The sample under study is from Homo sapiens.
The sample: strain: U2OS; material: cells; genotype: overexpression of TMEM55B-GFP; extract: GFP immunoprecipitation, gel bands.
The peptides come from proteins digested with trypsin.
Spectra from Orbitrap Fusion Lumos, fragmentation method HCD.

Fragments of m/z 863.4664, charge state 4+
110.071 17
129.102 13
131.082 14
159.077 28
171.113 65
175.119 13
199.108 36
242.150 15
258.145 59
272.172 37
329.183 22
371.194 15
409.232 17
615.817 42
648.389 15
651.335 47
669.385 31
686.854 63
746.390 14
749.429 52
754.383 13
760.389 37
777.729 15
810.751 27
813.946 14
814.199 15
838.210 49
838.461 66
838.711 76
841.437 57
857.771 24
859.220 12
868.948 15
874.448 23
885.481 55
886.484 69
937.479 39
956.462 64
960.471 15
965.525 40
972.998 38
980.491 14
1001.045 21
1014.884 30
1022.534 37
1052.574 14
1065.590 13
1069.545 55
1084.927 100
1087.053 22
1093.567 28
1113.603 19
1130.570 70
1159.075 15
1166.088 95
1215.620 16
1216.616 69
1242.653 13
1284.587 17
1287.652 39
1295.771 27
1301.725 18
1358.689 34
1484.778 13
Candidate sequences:
- TPPLSSLVEQAAQKAPEAEAHPVQIQTQLLQK 60%
- anything else 40%
Interpreted peaks:
1295.771 y11
648.389 y11 2+
965.525 y17 2+
1001.045 y18 2+
1014.884 y28 3+
1084.927 y30 3+
813.946 y30 4+
838.210 y31 4+
199.108 b2
1052.574 b10
129.102 y1-H2O
258.145 y2-NH3
1069.545 b21-H2O 2+
171.113 a2
859.220 precursor-NH3 4+
110.071 imm. H
814.199 y30 4+ 13C
838.461 y31 4+ 13C
838.711 y31 4+ 13C2